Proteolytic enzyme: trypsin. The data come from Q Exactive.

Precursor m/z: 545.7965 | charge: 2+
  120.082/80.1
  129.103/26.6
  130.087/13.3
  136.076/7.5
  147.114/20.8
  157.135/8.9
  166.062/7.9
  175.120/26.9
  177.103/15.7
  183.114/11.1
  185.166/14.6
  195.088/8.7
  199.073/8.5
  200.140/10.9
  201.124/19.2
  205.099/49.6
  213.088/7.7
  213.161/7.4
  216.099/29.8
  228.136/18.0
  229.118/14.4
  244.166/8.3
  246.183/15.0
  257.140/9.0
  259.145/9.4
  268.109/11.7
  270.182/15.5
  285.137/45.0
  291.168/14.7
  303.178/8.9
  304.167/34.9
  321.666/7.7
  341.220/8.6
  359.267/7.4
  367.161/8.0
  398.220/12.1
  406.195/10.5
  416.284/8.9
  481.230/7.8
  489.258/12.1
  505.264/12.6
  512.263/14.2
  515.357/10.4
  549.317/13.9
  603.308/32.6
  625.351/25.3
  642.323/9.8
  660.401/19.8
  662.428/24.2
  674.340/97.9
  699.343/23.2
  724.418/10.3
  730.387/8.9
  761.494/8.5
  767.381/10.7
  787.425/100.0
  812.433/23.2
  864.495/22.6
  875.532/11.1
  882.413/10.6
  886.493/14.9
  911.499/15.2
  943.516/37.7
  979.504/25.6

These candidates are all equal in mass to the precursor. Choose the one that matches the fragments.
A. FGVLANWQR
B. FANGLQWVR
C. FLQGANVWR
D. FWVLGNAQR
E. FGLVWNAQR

Option A, FGVLANWQR. Number of matched b and y ions: 10 for A, 2 for B, 3 for C, 3 for D and 6 for E.

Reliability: 0.99
Fragment assignments:
Imm-F: 120.08
y1: 175.12
a2: 177.10
int VL-CO: 185.17
b2: 205.10
int VL: 213.16
int GVL: 270.18
y2: 303.18
b3: 304.17
int GVLA: 341.22
y3: 489.26
y4: 603.31
y5: 674.34
y6: 787.43
y7: 886.49
y8: 943.52